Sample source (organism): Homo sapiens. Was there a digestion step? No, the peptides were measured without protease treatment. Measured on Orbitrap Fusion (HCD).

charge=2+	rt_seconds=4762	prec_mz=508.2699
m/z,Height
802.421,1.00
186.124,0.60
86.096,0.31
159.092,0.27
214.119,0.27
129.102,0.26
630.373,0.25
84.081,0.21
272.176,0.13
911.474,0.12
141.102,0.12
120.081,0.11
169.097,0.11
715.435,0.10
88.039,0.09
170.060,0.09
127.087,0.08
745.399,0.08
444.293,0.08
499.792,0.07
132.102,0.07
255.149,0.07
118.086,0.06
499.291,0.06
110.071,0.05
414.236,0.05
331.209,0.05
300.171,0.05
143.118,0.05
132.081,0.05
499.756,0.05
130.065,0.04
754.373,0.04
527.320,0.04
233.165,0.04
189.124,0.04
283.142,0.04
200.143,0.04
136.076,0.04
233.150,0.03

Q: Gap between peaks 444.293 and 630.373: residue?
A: gap=186.080; residue=tryptophan (W); residue mass=186.079

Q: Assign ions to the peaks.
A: 86.096 [immonium L/I], 88.039 [immonium D], 118.086 [y1], 159.092 [immonium W], 186.124 [a2], 214.119 [b2], 272.176 [internal WL-CO], 300.171 [internal WL], 331.209 [y3], 444.293 [y4], 499.756 [prec-NH3++], 630.373 [y5], 745.399 [y6], 802.421 [y7]

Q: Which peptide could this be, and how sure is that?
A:
1) NVGDWLRGV | 99%

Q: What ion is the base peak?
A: The ion y7 accounts for m/z 802.421: the last 7 residues (GDWLRGV), charge 1+.